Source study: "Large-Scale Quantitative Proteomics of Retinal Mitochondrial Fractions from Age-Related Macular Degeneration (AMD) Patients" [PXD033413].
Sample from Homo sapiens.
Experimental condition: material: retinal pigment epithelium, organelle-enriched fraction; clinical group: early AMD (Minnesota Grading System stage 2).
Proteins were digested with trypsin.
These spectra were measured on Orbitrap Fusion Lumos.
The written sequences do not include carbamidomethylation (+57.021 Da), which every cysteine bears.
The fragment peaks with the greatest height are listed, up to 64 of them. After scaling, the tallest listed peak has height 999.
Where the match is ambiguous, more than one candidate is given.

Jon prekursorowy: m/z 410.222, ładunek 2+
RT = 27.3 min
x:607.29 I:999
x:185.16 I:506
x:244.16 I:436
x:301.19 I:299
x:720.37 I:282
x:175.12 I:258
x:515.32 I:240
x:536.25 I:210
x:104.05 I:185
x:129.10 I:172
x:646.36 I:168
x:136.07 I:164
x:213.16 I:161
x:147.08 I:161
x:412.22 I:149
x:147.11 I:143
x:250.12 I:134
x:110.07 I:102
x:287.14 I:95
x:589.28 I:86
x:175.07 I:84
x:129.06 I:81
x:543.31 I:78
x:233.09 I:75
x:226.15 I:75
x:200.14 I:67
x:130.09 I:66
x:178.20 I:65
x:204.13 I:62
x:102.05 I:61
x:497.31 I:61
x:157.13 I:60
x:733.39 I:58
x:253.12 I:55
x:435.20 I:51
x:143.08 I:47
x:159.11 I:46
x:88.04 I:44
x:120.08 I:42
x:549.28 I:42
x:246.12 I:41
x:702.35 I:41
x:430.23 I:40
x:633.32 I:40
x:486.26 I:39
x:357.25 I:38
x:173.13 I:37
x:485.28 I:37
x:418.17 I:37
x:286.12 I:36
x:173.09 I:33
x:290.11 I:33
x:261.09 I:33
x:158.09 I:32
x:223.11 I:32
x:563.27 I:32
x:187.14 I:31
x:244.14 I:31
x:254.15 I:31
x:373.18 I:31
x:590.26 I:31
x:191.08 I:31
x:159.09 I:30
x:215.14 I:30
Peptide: VLATMER
Confidence in the match: confident
Modified residues: none | Elemental formula: C34H62N10O11S | Explained intensity: 44% | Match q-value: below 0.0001 | From protein: Alpha-catulin (CTNNAL1, Q9UBT7) | Residues: 174-180 | Measured neutral mass: 818.429 Da | Residues the ladder does not order: M5-E6
Marked peaks: immonium E (102.05), immonium M (104.05), y1-NH3 (158.09), int. AT (173.09), y1 (175.12), a2 (185.16), b2 (213.16), int. ME (261.09), y2-NH3 (287.14), y3-NH3 (418.17), y3 (435.20), y4 (536.25), y5-H2O (589.28), y5-NH3 (590.26), y5 (607.29), y6-H2O (702.35), y6 (720.37)